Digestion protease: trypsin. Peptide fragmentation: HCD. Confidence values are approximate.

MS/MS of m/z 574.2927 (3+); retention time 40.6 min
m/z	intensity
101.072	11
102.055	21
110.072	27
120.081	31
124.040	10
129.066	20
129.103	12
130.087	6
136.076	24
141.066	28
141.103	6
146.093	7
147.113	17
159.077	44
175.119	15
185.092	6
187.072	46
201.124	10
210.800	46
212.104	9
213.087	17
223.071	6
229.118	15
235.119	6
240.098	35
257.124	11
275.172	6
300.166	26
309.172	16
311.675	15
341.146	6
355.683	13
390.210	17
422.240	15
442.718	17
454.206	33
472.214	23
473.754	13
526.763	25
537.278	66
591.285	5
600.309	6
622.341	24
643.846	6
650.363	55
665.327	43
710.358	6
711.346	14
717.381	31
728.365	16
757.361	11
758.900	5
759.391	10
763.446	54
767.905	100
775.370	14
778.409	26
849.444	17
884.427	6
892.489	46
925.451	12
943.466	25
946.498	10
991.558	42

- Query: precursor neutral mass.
  1719.856 Da; that is (m/z − 1.00728) times 3.

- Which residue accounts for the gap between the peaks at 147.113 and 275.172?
  Spacing 128.059 -> glutamine (Q), residue mass 128.059.

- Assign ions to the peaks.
    147.113 y1+
  275.172 y2+
  422.240 y3+
  665.327 y5+
  778.409 y6+
  849.444 y7+
  946.498 y8+
  473.754 y8++
  643.846 y11++
  717.381 y12++
  767.905 y13++
  187.072 b2+
  591.285 b5+
  775.370 b7+
  943.466 b9+
  129.103 y1-H2O+
  130.087 y1-NH3+
  758.900 y13-H2O++
  759.391 y13-NH3++
  757.361 b7-H2O+
  925.451 b9-H2O+
  159.077 a2+
  101.072 immonium Q
  102.055 immonium E
  120.081 immonium F

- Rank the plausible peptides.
  GETFRPSPALNEFQK
ID confidence: very high, 99%

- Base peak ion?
  That's y13++ at m/z 767.905, in other words the last 13 residues (TFRPSPALNEFQK), charge 2+.

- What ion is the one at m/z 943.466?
  m/z 943.466 is b9+: the first 9 residues (GETFRPSPA), charge 1+.